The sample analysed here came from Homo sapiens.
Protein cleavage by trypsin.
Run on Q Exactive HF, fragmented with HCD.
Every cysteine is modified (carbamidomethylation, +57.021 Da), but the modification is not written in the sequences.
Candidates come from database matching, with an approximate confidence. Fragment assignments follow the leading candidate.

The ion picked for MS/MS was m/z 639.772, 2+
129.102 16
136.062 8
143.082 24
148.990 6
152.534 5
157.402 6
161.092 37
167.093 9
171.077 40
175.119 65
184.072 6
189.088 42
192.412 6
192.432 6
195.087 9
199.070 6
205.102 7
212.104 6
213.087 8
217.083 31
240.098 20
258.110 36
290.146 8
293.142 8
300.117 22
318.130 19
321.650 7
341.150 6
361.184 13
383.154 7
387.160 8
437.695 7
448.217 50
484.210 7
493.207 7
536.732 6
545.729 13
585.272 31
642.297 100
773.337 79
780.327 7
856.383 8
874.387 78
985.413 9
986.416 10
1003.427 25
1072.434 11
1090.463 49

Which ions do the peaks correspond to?
175.12 = y1, 290.15 = y2, 361.18 = y3, 448.22 = y4, 585.27 = y5, 642.30 = y6, 321.65 = y6++, 773.34 = y7, 874.39 = y8, 437.70 = y8++, 1003.43 = y9, 1090.46 = y10, 545.73 = y10++, 189.09 = b2, 856.38 = y8-H2O, 985.41 = y9-H2O, 986.42 = y9-NH3, 493.21 = y9-H2O++, 1072.43 = y10-H2O, 536.73 = y10-H2O++, 171.08 = b2-H2O, 258.11 = b3-H2O, 161.09 = a2, 167.09 = internal GH-CO, 195.09 = internal GH, 199.07 = internal SE-H2O, 217.08 = internal SE, 300.12 = internal TSE-H2O, 318.13 = internal TSE

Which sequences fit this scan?
STSETMGHSADR
How sure: almost certain